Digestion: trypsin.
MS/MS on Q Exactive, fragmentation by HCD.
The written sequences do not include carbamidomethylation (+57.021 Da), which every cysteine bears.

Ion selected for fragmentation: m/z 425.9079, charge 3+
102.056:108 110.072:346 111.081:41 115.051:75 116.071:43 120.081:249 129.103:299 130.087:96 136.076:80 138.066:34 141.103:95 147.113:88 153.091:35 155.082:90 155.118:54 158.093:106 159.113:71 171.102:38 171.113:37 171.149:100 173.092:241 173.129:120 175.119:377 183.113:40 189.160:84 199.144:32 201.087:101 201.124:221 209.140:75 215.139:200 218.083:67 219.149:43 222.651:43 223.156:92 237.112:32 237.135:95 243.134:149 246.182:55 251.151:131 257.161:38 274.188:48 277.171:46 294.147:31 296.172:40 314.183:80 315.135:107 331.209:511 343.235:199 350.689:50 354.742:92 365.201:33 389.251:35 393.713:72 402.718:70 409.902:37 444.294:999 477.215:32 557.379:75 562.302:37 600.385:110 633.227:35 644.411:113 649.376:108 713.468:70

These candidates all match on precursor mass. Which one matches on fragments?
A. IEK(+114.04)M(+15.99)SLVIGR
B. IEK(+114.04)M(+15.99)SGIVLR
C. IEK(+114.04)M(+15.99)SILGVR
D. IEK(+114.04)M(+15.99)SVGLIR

C - IEK(+114.04)M(+15.99)SILGVR. Matched b and y ions: 6 for A, 4 for B, 8 for C and 4 for D.

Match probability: 99%
Interpreted peaks: 102.056 = immonium E, 158.093 = y1-NH3, 175.119 = y1, 215.139 = a2, 222.651 = y4(2+), 243.134 = b2, 257.161 = y2-NH3, 274.188 = y2, 314.183 = y3-NH3, 331.209 = y3, 444.294 = y4, 477.215 = int(K(+114.04)M(+15.99)S), 557.379 = y5, 644.411 = y6